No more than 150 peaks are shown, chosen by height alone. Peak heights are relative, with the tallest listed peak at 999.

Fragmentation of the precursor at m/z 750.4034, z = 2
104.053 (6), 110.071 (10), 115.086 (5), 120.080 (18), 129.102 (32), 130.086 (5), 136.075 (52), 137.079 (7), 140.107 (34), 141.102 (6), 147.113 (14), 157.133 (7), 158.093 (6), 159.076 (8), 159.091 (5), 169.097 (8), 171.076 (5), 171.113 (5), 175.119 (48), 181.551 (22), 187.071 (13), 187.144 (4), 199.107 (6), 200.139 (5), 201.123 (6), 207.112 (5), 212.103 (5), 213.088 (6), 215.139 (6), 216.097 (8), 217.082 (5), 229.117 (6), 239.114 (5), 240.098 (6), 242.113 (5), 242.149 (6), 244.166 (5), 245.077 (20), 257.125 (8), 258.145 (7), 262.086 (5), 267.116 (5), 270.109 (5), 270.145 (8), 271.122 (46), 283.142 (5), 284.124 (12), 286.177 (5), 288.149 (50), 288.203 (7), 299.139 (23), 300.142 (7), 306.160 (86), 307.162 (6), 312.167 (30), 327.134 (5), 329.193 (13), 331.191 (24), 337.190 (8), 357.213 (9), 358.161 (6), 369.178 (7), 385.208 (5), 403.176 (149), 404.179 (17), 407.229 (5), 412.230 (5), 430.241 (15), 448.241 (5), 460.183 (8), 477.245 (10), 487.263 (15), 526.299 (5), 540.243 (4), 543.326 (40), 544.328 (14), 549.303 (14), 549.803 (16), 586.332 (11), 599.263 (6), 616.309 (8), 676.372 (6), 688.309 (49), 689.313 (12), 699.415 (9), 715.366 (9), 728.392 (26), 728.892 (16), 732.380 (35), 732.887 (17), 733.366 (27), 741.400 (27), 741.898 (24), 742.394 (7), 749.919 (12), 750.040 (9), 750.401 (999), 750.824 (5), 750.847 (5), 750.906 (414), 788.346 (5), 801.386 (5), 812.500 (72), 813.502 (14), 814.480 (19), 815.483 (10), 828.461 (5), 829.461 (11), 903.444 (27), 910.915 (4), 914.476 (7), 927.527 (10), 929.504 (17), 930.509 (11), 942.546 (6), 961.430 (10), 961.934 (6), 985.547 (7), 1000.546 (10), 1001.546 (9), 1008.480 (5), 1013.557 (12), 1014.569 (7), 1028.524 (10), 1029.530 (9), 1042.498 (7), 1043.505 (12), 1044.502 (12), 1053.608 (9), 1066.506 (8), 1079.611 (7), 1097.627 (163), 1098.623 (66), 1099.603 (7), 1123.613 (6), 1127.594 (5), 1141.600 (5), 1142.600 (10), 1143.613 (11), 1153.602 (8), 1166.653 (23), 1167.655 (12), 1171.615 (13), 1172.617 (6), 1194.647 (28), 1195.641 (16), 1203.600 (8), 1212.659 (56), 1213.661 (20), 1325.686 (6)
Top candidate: MRN(+0.98)GIDILVGTPGR (confident, 99%)
PTMs: deamidation on N3 | Calculated monoisotopic mass: 1498.7926 Da | Precursor error: -0.2 ppm | Explained intensity: 67% | Cleavages seen: 10 of 13 | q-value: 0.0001 | Neutral mass: 1498.792 Da | Order not shown by the fragments: M1-R2, G4-I5, P12-G13
Peak labels:
precursor(2+) 750.40
precursor(2+) M+1 750.91
y11 1097.63
b3 403.18
y8 812.50
y11 M+1 1098.62
y12 1212.66
b2 288.15
b6 688.31
y1 175.12
b2-NH3 271.12
y3-NH3 312.17
y12-H2O 1194.65
precursor-H2O(2+) 741.40
precursor-H2O(2+) M+1 741.90
y12 M+1 1213.66
b3 M+1 404.18
y12-H2O M+1 1195.64
y5 487.26
y4 430.24
y8 M+1 813.50
b11 1171.62
y3 329.19
b6 M+1 689.31
a11 1143.61
y6 586.33
y9 927.53
y7 699.42
internal GT 159.08
b11-H2O 1153.60
internal VGT 258.15
precursor-H2O(2+) M+2 742.39
b8 914.48
internal TP 199.11
b11 M+1 1172.62
b13 1325.69
y1-NH3 158.09
internal ID-CO 201.12
imm M 104.05
internal ID 229.12
y13-NH3(2+) 676.37
internal GI 171.11
b7 801.39
y4-H2O 412.23

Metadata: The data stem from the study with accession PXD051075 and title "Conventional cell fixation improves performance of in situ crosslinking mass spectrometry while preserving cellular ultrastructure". The study's record names Escherichia coli and Homo sapiens. For digestion, trypsin was used. The instrument in this experiment was Orbitrap Eclipse; ions were fragmented by HCD.